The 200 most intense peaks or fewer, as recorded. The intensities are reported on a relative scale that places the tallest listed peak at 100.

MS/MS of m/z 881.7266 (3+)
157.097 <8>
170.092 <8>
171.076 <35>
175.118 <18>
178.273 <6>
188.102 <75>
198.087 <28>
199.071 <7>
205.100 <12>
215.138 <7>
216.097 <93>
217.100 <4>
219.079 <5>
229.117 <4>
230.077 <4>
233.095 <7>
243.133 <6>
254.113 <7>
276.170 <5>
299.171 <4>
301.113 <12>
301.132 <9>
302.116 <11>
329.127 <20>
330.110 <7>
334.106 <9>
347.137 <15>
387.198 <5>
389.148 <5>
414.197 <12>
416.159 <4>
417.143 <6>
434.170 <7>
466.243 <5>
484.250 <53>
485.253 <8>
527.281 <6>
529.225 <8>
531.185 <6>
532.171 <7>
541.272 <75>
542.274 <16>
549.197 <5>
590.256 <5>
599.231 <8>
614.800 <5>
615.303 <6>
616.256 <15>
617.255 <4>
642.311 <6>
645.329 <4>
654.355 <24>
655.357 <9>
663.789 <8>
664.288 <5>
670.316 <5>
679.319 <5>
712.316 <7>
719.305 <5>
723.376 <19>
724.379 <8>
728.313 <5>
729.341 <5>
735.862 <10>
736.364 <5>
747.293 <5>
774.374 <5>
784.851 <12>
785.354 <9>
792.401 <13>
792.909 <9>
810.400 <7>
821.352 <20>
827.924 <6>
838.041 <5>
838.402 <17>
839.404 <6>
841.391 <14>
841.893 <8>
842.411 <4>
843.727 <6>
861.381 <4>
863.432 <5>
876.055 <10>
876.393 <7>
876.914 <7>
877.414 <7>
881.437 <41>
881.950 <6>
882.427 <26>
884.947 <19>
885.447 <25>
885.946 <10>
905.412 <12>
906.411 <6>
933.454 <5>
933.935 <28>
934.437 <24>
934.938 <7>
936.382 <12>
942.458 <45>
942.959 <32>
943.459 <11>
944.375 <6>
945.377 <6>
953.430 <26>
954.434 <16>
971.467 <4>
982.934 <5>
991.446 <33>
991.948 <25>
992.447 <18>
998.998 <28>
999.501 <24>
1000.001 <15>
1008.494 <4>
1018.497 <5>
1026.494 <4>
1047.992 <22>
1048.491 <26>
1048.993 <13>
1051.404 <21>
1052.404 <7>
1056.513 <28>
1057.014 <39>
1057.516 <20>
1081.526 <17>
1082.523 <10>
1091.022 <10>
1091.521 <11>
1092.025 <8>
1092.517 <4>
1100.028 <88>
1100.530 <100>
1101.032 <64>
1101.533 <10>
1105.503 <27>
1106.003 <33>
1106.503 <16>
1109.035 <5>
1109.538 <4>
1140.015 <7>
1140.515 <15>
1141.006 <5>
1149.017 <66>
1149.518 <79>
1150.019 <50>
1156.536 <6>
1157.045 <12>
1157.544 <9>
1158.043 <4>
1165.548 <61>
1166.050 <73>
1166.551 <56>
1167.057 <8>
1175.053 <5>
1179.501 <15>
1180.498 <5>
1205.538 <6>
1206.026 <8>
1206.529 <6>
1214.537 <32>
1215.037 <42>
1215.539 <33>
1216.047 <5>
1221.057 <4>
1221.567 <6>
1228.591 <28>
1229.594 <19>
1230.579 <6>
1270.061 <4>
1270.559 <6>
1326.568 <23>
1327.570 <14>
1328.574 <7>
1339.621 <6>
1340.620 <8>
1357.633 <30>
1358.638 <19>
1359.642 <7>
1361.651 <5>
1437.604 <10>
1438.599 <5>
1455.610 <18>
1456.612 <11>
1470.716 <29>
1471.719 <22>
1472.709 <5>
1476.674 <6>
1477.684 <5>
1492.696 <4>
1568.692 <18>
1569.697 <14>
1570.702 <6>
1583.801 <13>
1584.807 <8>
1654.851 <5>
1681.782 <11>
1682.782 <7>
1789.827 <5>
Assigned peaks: 175.118 (y_1+ +R), 387.198 (y_3+ +PD), 484.250 (y_4+ +P), 541.272 (y_5+ +G), 654.355 (y_6+ +I), 821.352 (y_7+ +S(ph)), 936.382 (y_8+ +D), 1051.404 (y_9+ +D), 1179.501 (y_10+ +K), 590.256 (y_10++), 1326.568 (y_11+ +F), 663.789 (y_11++), 1455.610 (y_12+ +E), 728.313 (y_12++), 1568.692 (y_13+ +L), 784.851 (y_13++), 1681.782 (y_14+ +L), 841.391 (y_14++), 876.914 (y_15++ +A), 933.935 (y_16++ +N), 991.446 (y_17++ +D), 1047.992 (y_18++ +I), 1105.503 (y_19++ +D), 1149.017 (y_20++ +S), 1214.537 (y_21++ +M), 216.097 (b_2+ +NT), 347.137 (b_3+ +M), 434.170 (b_4+ +S), 549.197 (b_5+ +D), 466.243 (y_4-H2O+), 723.376 (y_7-H3PO4+), 838.402 (y_8-H3PO4+), 953.430 (y_9-H3PO4+), 1081.526 (y_10-H3PO4+), 1228.591 (y_11-H3PO4+), 614.800 (y_11-H3PO4++), 1357.633 (y_12-H3PO4+), 1437.604 (y_12-H2O+), 679.319 (y_12-H3PO4++), 719.305 (y_12-H2O++), 1470.716 (y_13-H3PO4+), 735.862 (y_13-H3PO4++), 1583.801 (y_14-H3PO4+), 792.401 (y_14-H3PO4++), 1654.851 (y_15-H3PO4+), 827.924 (y_15-H3PO4++), 884.947 (y_16-H3PO4++), 942.458 (y_17-H3PO4++), 982.934 (y_17-NH3++), 998.998 (y_18-H3PO4++), 1056.513 (y_19-H3PO4++), 1100.028 (y_20-H3PO4++), 1140.015 (y_20-H2O++), 1165.548 (y_21-H3PO4++), 1205.538 (y_21-H2O++), 198.087 (b_2-H2O+), 199.071 (b_2-NH3+), 329.127 (b_3-H2O+), 330.110 (b_3-NH3+), 416.159 (b_4-H2O+), 417.143 (b_4-NH3+), 531.185 (b_5-H2O+), 532.171 (b_5-NH3+), 944.375 (b_9-H2O+), 188.102 (a_2+), 876.055 (p-NH3+++), 205.100 (internal TM-CO), 215.138 (internal LE-CO), 219.079 (internal MS), 229.117 (internal DI), 230.077 (internal DN), 233.095 (internal TM), 243.133 (internal LE), 276.170 (internal FK), 299.171 (internal NAL), 301.113 (internal DNA), 334.106 (internal MSD), 414.197 (internal IDNA), 217.100 (b_2+ isotope), 485.253 (y_4+ isotope), 542.274 (y_5+ isotope), 615.303 (y_11-H3PO4++ isotope), 655.357 (y_6+ isotope), 664.288 (y_11++ isotope), 724.379 (y_7-H3PO4+ isotope), 736.364 (y_13-H3PO4++ isotope), 785.354 (y_13++ isotope), 792.909 (y_14-H3PO4++ isotope), 839.404 (y_8-H3PO4+ isotope), 841.893 (y_14++ isotope), 876.393 (p-NH3+++ isotope), 877.414 (y_15++ isotope), 885.447 (y_16-H3PO4++ isotope), 885.946 (y_16-H3PO4++ 2nd isotope), 934.437 (y_16++ isotope), 934.938 (y_16++ 2nd isotope), 942.959 (y_17-H3PO4++ isotope), 943.459 (y_17-H3PO4++ 2nd isotope), 945.377 (b_9-H2O+ isotope), 954.434 (y_9-H3PO4+ isotope), 991.948 (y_17++ isotope), 992.447 (y_17++ 2nd isotope), 999.501 (y_18-H3PO4++ isotope), 1000.001 (y_18-H3PO4++ 2nd isotope), 1048.491 (y_18++ isotope), 1048.993 (y_18++ 2nd isotope), 1052.404 (y_9+ isotope), 1057.014 (y_19-H3PO4++ isotope), 1057.516 (y_19-H3PO4++ 2nd isotope), 1082.523 (y_10-H3PO4+ isotope), 1100.530 (y_20-H3PO4++ isotope), 1101.032 (y_20-H3PO4++ 2nd isotope), 1101.533 (y_20-H3PO4++ 3rd isotope), 1106.003 (y_19++ isotope), 1106.503 (y_19++ 2nd isotope), 1140.515 (y_20-H2O++ isotope), 1141.006 (y_20-H2O++ 2nd isotope), 1149.518 (y_20++ isotope), 1150.019 (y_20++ 2nd isotope), 1166.050 (y_21-H3PO4++ isotope), 1166.551 (y_21-H3PO4++ 2nd isotope), 1167.057 (y_21-H3PO4++ 3rd isotope), 1180.498 (y_10+ isotope), 1206.026 (y_21-H2O++ isotope), 1206.529 (y_21-H2O++ 2nd isotope), 1215.037 (y_21++ isotope), 1215.539 (y_21++ 2nd isotope), 1216.047 (y_21++ 3rd isotope), 1229.594 (y_11-H3PO4+ isotope), 1230.579 (y_11-H3PO4+ 2nd isotope), 1327.570 (y_11+ isotope), 1328.574 (y_11+ 2nd isotope), 1358.638 (y_12-H3PO4+ isotope), 1359.642 (y_12-H3PO4+ 2nd isotope), 1438.599 (y_12-H2O+ isotope), 1456.612 (y_12+ isotope), 1471.719 (y_13-H3PO4+ isotope), 1472.709 (y_13-H3PO4+ 2nd isotope), 1569.697 (y_13+ isotope), 1570.702 (y_13+ 2nd isotope), 1584.807 (y_14-H3PO4+ isotope), 1682.782 (y_14+ isotope)
Proposed sequence: NTMSDIDNALLEFKDDS(ph)IGPPDR
Confidence in the match: 99%
Molecular formula: C108H172N29O44PS
Order not fixed by the main ion series: N1-T2, P21-D22

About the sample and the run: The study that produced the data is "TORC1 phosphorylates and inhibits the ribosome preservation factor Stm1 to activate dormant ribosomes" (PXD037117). The study covers Saccharomyces cerevisiae and Homo sapiens. Instrument used: Orbitrap Fusion Lumos.